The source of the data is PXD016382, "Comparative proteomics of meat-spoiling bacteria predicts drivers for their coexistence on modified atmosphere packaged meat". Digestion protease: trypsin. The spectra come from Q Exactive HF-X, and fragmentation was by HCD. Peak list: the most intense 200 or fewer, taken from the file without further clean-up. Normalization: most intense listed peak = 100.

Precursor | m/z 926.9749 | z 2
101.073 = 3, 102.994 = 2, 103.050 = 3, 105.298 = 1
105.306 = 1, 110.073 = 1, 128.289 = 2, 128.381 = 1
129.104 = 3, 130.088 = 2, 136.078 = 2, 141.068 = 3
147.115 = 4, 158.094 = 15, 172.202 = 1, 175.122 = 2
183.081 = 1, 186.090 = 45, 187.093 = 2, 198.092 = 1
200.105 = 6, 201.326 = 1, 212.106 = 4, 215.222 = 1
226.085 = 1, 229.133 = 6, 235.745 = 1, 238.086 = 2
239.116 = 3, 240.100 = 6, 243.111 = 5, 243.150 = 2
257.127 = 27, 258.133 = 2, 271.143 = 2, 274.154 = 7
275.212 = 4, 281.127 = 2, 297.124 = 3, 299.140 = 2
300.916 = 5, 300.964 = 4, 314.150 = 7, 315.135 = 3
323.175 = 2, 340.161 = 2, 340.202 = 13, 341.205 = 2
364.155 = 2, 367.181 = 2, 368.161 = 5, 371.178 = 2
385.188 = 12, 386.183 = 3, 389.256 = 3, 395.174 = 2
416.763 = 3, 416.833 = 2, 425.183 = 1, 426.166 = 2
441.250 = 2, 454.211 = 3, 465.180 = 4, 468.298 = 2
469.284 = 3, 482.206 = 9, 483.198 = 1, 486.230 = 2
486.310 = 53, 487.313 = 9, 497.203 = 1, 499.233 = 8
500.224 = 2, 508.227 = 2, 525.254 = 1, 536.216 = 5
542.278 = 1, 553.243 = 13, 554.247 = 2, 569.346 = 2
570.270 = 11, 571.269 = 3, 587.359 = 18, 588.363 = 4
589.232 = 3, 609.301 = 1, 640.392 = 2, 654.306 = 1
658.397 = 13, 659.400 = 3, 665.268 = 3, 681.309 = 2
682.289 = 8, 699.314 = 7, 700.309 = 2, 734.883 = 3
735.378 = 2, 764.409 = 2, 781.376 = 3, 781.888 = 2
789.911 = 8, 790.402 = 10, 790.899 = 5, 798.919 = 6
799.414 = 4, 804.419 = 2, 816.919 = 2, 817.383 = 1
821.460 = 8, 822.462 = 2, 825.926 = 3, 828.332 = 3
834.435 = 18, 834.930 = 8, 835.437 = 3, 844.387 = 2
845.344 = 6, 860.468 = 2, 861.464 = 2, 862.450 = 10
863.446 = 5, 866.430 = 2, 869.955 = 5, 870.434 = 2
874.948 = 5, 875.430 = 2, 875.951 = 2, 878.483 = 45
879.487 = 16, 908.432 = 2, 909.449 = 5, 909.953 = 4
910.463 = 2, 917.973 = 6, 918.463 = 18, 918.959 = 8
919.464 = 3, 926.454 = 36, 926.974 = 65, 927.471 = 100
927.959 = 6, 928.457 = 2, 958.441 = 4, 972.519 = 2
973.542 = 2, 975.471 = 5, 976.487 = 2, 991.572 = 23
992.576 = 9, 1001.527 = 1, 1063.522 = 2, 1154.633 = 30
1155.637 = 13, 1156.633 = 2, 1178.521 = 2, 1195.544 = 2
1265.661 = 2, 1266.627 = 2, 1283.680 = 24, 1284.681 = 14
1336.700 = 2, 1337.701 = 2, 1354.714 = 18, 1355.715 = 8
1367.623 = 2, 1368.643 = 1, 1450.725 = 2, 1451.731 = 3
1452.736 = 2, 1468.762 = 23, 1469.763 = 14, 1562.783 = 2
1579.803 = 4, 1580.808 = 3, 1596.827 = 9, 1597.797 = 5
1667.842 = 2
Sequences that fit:
#1 NAAQNAEYIGYATPNKK (confidence 99%)
Calculated monoisotopic mass: 1851.9115 Da
Precursor error: +12.8 ppm
Order not fixed by the main ion series: none
Peaks accounted for: 147.115 (y(1)+), 275.212 (y(2)+), 389.256 (y(3)+), 486.310 (y(4)+), 587.359 (y(5)+), 658.397 (y(6)+), 821.460 (y(7)+), 878.483 (y(8)+), 991.572 (y(9)+), 1154.633 (y(10)+), 1283.680 (y(11)+), 1354.714 (y(12)+), 1468.762 (y(13)+), 734.883 (y(13)++), 1596.827 (y(14)+), 798.919 (y(14)++), 834.435 (y(15)++), 869.955 (y(16)++), 186.090 (b(2)+), 257.127 (b(3)+), 385.188 (b(4)+), 499.233 (b(5)+), 570.270 (b(6)+), 699.314 (b(7)+), 975.471 (b(9)+), 1195.544 (b(11)+), 129.104 (y(1)-H2O+), 130.088 (y(1)-NH3+), 468.298 (y(4)-H2O+), 469.284 (y(4)-NH3+), 569.346 (y(5)-H2O+), 640.392 (y(6)-H2O+), 860.468 (y(8)-H2O+), 1265.661 (y(11)-H2O+), 1336.700 (y(12)-H2O+), 1451.731 (y(13)-NH3+), 1579.803 (y(14)-NH3+), 789.911 (y(14)-H2O++), 790.402 (y(14)-NH3++), 825.926 (y(15)-NH3++), 239.116 (b(3)-H2O+), 240.100 (b(3)-NH3+), 367.181 (b(4)-H2O+), 368.161 (b(4)-NH3+), 482.206 (b(5)-NH3+), 553.243 (b(6)-NH3+), 681.309 (b(7)-H2O+), 682.289 (b(7)-NH3+), 958.441 (b(9)-NH3+), 1178.521 (b(11)-NH3+), 158.094 (a(2)+), 229.133 (a(3)+), 542.278 (a(6)+), 917.973 (precursor-H2O++), 918.463 (precursor-NH3++), 926.974 (precursor++), 200.105 (internal AQ), 212.106 (internal PN), 243.111 (internal QN), 243.150 (internal NK), 271.143 (internal AAQ), 297.124 (internal NAE-H2O), 314.150 (internal AQN), 315.135 (internal NAE), 340.202 (internal PNK), 364.155 (internal AEY), 441.250 (internal TPNK), 101.073 (imm Q), 136.078 (imm Y), 187.093 (b(2)+ isotope), 258.133 (b(3)+ isotope), 341.205 (internal PNK isotope), 487.313 (y(4)+ isotope), 554.247 (b(6)-NH3+ isotope), 571.269 (b(6)+ isotope), 588.363 (y(5)+ isotope), 659.400 (y(6)+ isotope), 790.899 (y(14)-NH3++ isotope), 799.414 (y(14)++ isotope), 822.462 (y(7)+ isotope), 834.930 (y(15)++ isotope), 835.437 (y(15)++ 2nd isotope), 879.487 (y(8)+ isotope), 918.959 (precursor-NH3++ isotope), 919.464 (precursor-NH3++ 2nd isotope), 927.471 (precursor++ isotope), 992.576 (y(9)+ isotope), 1155.637 (y(10)+ isotope), 1156.633 (y(10)+ 2nd isotope), 1284.681 (y(11)+ isotope), 1337.701 (y(12)-H2O+ isotope), 1355.715 (y(12)+ isotope), 1452.736 (y(13)-NH3+ isotope), 1469.763 (y(13)+ isotope), 1580.808 (y(14)-NH3+ isotope)